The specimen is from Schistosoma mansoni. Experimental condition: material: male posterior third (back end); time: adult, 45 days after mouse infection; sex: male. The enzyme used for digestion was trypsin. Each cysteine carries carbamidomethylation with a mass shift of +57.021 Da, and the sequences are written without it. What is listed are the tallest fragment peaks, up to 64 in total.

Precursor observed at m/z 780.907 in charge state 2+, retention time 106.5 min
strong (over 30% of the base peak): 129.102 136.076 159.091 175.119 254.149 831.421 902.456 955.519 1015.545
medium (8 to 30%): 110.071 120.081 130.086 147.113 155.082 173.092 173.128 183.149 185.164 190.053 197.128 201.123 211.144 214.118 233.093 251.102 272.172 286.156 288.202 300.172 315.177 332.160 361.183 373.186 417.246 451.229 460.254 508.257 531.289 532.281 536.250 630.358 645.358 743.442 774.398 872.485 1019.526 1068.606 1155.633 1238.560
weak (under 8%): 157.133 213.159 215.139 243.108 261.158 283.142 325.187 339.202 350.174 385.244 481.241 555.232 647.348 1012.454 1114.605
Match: VNQSLM(ox)ELVAVGER (confidence 99%)
PTMs: oxidation on M6
Chemical formula: C65H113N19O23S
Monoisotopic mass: 1559.7977 Da
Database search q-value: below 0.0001
Organism: Schistosoma mansoni
Neutral mass: 1559.799 Da
Stretches of unproven order: V1-N2, Q3-L5, G12-E13
Ions assigned: 175.119 y1, 214.118 b2, 361.183 y3, 460.254 y4, 531.289 y5, 630.358 y6, 743.442 y7, 872.485 y8, 955.519 y9-CH4SO, 1019.526 y9, 1068.606 y10-CH4SO, 1114.605 y10-H2O, 1155.633 y11-CH4SO